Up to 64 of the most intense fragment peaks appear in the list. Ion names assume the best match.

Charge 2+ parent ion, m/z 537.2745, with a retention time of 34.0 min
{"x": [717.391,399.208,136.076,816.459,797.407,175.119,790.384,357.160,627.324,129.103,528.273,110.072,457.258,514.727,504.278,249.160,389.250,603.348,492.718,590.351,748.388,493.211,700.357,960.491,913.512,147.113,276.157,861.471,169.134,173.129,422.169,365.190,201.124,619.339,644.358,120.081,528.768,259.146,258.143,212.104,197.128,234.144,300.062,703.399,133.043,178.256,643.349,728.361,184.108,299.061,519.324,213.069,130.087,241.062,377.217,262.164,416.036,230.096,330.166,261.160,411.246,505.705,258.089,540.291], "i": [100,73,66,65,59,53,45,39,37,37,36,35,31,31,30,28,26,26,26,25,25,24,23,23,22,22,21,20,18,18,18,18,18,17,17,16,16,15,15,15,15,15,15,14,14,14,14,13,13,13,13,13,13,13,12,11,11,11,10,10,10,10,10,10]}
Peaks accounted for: 175.119 y1 +R | 389.250 y3 +IT | 504.278 y4 +D | 603.348 y5 +V | 717.391 y6 +N | 816.459 y7 +V | 913.512 y8 +P | 457.258 y8^2 | 258.089 b2 +C[Carbamidomethyl]P | 357.160 b3 +V | 700.357 y6-NH3 | 133.043 a1 | 230.096 a2 | 528.273 p-H2O^2 | 330.166 internal DIT
Sequence: C[Carbamidomethyl]PVNVDITR [0.99]
Mods: carbamidomethylation on C1 | Calculated mass: 1072.5335 Da | Error: +0.9 ppm | Backbone bonds with an ion: 7 of 8 | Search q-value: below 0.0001 | Observed mass: 1072.534 Da

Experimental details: The specimen is from Moorella thermoacetica ATCC 39073. Conditions of this sample: strain: ATCC 39073. Proteins were subjected to digestion with trypsin. Measured on Orbitrap Fusion Lumos (HCD).